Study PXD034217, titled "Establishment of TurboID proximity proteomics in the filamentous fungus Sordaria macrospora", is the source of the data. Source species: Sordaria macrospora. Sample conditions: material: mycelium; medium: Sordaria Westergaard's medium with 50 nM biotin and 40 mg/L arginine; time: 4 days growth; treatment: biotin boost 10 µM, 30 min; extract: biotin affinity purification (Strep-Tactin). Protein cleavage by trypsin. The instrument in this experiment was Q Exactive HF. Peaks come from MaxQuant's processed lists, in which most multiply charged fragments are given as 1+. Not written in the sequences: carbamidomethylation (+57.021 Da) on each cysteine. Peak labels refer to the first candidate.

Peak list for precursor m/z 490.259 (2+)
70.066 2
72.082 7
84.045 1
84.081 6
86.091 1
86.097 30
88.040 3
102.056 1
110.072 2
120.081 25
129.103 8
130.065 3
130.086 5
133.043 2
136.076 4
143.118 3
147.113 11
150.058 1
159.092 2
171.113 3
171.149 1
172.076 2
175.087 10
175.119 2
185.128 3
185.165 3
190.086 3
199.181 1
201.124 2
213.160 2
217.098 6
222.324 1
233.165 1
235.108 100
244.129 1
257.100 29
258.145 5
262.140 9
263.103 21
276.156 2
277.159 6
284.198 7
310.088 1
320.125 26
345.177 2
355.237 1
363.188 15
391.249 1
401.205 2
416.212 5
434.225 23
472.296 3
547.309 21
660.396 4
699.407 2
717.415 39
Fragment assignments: 147.113 y1 | 262.140 y2 | 363.188 y3 | 434.225 y4 | 547.309 y5 | 660.396 y6 | 717.415 y7 | 263.103 b2 | 320.125 b3 | 129.103 y1-H2O | 130.086 y1-NH3 | 244.129 y2-H2O | 345.177 y3-H2O | 416.212 y4-H2O | 699.407 y7-H2O | 88.040 a1 | 235.108 a2 | 143.118 internal-GL-CO | 171.113 internal-GL | 185.128 internal-IA | 284.198 internal-GLI | 355.237 internal-GLIA | 401.205 internal-IATD | 84.081 immonium K-NH3 | 86.097 immonium L/I | 120.081 immonium F
Potential peptides: {"DFGLIATDK": "99%"}
Mods: none | Chemical formula: C44H70N10O15 | Share of listed intensity explained: 78% | Bond coverage: 7 of 8 | Taxon: Sordaria macrospora | Measured neutral mass: 978.503 Da